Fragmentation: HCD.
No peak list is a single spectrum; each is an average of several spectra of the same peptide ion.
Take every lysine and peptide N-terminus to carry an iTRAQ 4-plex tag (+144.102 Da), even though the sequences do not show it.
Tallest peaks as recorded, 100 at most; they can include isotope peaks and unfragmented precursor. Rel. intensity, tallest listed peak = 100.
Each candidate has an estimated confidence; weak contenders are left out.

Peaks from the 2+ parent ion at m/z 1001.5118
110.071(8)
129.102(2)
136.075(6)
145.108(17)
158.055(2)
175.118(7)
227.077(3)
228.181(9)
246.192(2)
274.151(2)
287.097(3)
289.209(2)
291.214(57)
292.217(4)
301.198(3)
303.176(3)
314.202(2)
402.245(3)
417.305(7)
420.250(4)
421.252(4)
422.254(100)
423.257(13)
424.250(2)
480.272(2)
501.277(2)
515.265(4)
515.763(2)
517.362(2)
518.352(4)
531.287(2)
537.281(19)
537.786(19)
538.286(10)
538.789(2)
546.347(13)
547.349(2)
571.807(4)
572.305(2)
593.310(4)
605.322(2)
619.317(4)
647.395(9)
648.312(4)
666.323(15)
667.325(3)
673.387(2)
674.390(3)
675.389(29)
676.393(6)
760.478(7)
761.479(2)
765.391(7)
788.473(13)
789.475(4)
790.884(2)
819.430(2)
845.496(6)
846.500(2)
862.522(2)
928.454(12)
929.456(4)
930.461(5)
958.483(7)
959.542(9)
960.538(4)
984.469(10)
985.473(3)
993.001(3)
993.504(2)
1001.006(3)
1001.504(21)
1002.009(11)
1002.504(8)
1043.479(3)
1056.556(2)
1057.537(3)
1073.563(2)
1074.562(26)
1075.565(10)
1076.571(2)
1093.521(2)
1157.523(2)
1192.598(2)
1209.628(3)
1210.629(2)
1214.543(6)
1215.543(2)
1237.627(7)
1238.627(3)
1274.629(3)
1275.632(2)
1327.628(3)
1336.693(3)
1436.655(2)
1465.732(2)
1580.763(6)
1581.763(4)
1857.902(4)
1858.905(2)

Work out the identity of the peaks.
136.075 immonium Y | 145.108 intact tag | 287.097 int(GND) | 291.214 y1 | 292.217 y1 iso1 | 417.305 b1 | 422.254 y2 | 423.257 y2 iso1 | 480.272 b6^2 | 518.352 a2 | 537.281 y3 | 538.286 y3 iso1 | 546.347 b2 | 547.349 b2 iso1 | 619.317 b8^2 | 647.395 a3 | 648.312 y4-H2O | 666.323 y4 | 667.325 y4 iso1 | 675.389 b3 | 676.393 b3 iso1 | 760.478 a4 | 761.479 a4 iso1 | 765.391 y5 | 788.473 b4 | 789.475 b4 iso1 | 790.884 b11^2 | 845.496 b5 | 846.500 b5 iso1 | 928.454 y6 | 929.456 y6 iso1 | 930.461 y6 iso2 | 959.542 b6 | 960.538 b6 iso1 | 993.001 p-NH3^2 | 993.504 p-NH3^2 iso1 | 1001.504 p^2 | 1002.009 p^2 iso1 | 1002.504 p^2 iso2 | 1043.479 y7 | 1056.556 b7-H2O | 1057.537 b7-NH3 | 1074.562 b7 | 1075.565 b7 iso1 | 1076.571 b7 iso2 | 1157.523 y8 | 1209.628 a8 | 1210.629 a8 iso1 | 1214.543 y9 | 1215.543 y9 iso1 | 1237.627 b8 | 1238.627 b8 iso1 | 1327.628 y10 | 1336.693 b9 | 1465.732 b10 | 1580.763 b11 | 1581.763 b11 iso1

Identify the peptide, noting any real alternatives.
KEELGNDYVEDMK, 99%

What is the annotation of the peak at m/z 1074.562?
Peak m/z 1074.562 -> b7: the first 7 residues (KEELGND), charge 1+.